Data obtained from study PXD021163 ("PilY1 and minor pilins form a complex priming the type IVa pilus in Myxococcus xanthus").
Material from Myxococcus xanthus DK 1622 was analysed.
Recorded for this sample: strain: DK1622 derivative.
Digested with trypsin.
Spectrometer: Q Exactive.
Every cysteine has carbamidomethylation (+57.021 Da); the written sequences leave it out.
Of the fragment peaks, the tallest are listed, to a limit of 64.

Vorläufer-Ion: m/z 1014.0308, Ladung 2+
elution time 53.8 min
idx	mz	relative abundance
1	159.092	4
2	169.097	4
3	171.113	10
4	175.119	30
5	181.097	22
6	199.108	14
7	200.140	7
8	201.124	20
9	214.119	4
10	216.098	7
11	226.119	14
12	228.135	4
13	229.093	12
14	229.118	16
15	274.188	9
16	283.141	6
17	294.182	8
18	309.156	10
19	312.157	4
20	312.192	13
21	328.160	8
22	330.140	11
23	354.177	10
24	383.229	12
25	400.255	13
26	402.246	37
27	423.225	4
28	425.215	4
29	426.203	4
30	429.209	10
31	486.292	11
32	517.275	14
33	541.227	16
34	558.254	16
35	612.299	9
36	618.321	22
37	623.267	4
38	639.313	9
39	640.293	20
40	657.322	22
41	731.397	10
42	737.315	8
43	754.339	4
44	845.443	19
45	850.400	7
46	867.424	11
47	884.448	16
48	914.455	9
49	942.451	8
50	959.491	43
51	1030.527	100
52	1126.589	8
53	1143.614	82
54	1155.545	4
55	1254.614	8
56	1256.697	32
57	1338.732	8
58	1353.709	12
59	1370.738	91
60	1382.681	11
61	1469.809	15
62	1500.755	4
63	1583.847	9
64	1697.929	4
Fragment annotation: 175.119: y1 +R | 274.188: y2 +V | 402.246: y3 +Q | 517.275: y4 +D | 618.321: y5 +T | 845.443: y7 +NL | 959.491: y8 +N | 1030.527: y9 +A | 1143.614: y10 +L | 1256.697: y11 +L | 1370.738: y12 +N | 1469.809: y13 +V | 1583.847: y14 +N | 229.118: b2 +DL | 558.254: b5 +TNN | 657.322: b6 +V | 884.448: b8 +NL | 1126.589: y10-NH3 | 1353.709: y12-NH3 | 312.157: b3-H2O | 426.203: b4-H2O | 541.227: b5-NH3 | 639.313: b6-H2O | 640.293: b6-NH3 | 754.339: b7-NH3 | 867.424: b8-NH3 | 201.124: a2 | 200.140: internal NL-CO | 214.119: internal NV | 216.098: internal TN | 228.135: internal NL | 229.093: internal NN | 328.160: internal NNV | 330.140: internal TNN | 429.209: internal TNNV
Leading candidate: DLTNNVNLLANNLTDQVR
Est. probability: 99%
Alternative assignments: none
Molecular formula: C84H143N27O31
Theoretical neutral mass: 2026.0443 Da
Precursor error: +1.3 ppm
Matched intensity: 75%
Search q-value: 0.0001
From protein: histidine kinase (MXAN_6735, Q1CXM1)
Residues: 729-746
Measured neutral mass: 2026.047 Da
Order not shown by the fragments: D1-L2, T3-N4, N12-L13